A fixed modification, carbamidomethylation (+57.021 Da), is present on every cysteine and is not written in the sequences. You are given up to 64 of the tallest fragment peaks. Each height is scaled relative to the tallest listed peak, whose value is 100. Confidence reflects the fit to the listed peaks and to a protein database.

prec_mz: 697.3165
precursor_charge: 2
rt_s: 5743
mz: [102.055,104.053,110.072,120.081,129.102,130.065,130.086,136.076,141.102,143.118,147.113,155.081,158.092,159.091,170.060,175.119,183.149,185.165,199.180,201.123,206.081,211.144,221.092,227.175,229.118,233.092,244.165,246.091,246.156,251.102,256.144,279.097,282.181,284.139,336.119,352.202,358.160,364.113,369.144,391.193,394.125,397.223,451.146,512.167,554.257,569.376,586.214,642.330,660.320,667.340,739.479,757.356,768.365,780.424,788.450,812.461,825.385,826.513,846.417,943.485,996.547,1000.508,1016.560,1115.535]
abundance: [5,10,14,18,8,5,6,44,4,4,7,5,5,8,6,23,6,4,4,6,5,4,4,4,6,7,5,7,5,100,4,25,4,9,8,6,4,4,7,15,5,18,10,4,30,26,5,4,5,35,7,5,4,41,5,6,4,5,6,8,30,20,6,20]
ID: DYDGYLLYSER
How sure: 0.99
Matched intensity: 55%
Bond coverage: 8 of 10
Neutral mass: 1392.618 Da
Fragment ions: 102.055 -> imm E; 136.076 -> imm Y; 158.092 -> y1-NH3; 175.119 -> y1; 199.180 -> int(LL-CO); 221.092 -> int(GY); 227.175 -> int(LL); 251.102 -> a2; 279.097 -> b2; 336.119 -> int(YDG); 391.193 -> y3; 394.125 -> b3; 451.146 -> b4; 554.257 -> y4; 667.340 -> y5; 780.424 -> y6; 943.485 -> y7; 1000.508 -> y8; 1115.535 -> y9

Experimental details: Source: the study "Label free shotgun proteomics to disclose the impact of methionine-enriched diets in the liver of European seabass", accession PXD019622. Sample source (organism): Dicentrarchus labrax. Sample details: material: liver; time: 85 days of feeding. enzyme=trypsin. MS instrument: Q Exactive.